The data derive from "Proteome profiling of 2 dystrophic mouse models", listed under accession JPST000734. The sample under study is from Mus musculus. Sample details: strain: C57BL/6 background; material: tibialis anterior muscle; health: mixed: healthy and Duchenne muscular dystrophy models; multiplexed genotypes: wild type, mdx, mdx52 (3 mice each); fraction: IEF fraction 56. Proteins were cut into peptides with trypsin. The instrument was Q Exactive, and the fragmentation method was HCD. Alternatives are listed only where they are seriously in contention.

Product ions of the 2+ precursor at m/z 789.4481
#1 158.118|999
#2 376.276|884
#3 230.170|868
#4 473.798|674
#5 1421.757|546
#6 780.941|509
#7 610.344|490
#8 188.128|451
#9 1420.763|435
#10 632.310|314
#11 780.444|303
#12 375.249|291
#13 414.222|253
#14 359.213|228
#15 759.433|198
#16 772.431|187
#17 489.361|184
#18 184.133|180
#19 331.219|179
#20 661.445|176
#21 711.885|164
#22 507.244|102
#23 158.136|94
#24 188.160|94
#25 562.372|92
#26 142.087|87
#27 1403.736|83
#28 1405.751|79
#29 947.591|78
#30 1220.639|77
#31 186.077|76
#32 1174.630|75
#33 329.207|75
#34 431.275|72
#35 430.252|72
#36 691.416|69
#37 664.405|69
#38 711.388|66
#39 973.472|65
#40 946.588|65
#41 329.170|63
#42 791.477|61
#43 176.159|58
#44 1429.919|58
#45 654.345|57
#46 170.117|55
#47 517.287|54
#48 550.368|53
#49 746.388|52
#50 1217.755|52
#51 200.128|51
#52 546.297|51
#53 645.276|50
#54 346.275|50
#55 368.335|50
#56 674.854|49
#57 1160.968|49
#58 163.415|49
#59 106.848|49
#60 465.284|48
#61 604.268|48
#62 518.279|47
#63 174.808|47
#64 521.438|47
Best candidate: [+229.1629]-EASDRETAIK[+229.1629]
ID confidence: 0.98
Modified residues: a TMT 6/10/11-plex tag on the N-terminus and a TMT 6/10/11-plex tag on K10
Elemental formula: C61[13C]8H118N16[15N]2O23
Calculated mass: 1576.8826 Da
Mass error: -0.6 ppm
Backbone bonds with an ion: 7 of 9
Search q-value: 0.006
Stretches of unproven order: R5-E6, T7-A8
Annotation:
m/z 376.276: y1
m/z 230.170: whole tag
m/z 473.798: y6++
m/z 780.941: prec-NH3++
m/z 610.344: y9++
m/z 632.310: b4
m/z 780.444: prec-H2O++
m/z 359.213: b1
m/z 489.361: y2
m/z 331.219: a1
m/z 661.445: y4
m/z 947.591: y6 isotope
m/z 430.252: b2
m/z 946.588: y6
m/z 517.287: b3
m/z 465.284: y6-NH3++